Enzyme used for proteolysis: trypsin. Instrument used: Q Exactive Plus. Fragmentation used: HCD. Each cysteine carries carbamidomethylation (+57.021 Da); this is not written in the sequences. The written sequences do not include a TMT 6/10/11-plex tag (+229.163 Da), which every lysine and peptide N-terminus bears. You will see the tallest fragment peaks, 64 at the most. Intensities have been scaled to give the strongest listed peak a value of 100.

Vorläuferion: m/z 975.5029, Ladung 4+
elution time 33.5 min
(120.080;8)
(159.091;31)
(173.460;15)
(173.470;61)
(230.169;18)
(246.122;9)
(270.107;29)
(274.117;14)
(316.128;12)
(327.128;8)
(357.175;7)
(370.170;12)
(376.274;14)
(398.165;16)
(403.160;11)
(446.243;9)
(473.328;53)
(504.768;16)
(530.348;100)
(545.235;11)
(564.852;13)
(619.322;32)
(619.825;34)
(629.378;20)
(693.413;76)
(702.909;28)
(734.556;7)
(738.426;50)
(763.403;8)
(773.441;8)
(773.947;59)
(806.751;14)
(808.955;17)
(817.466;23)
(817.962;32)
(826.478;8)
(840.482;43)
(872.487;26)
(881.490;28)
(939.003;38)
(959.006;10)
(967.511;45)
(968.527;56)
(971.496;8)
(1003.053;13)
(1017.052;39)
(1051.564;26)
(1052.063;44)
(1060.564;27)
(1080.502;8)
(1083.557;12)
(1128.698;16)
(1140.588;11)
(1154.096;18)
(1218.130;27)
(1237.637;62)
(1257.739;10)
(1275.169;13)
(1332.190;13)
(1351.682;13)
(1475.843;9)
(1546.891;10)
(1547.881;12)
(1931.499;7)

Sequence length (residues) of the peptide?
Number of residues: 30.

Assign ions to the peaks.
- y1, 376.274
- y2, 473.328
- y3, 530.348
- y4, 693.413
- y5, 840.482
- y7, 968.527
- y8, 1083.557
- y9, 1140.588
- y10, 1237.637
- y10++, 619.322
- y11, 1351.682
- b6, 1128.698
- b6++, 564.852
- b7, 1257.739
- b7++, 629.378
- b8++, 702.909
- b9, 1475.843
- b9++, 738.426
- b10, 1546.891
- b10++, 773.947
- b11++, 817.466
- b12++, 881.490
- b13++, 939.003
- b14++, 967.511
- b15++, 1017.052
- b16++, 1060.564
- b18++, 1218.130
- b11-NH3++, 808.955
- b12-H2O++, 872.487
- b14-NH3++, 959.006
- b16-H2O++, 1051.564
- b16-NH3++, 1052.063
- SW-CO internal, 246.122
- PGD internal, 270.107
- SW internal, 274.117
- WE internal, 316.128
- PGDG internal, 327.128
- ELN internal, 357.175
- PGDGA internal, 398.165
- SWE internal, 403.160
- PGDGAF internal, 545.235
- immonium F, 120.080
- immonium W, 159.091
- intact tag, 230.169
- y10++ isotope, 619.825
- b11++ isotope, 817.962
- b10 isotope, 1547.881

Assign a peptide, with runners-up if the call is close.
LKEALDEFAASQN[Deamidated]GVSWELNPGDGAFYGPK
Reliability: 98%
Also possible: none found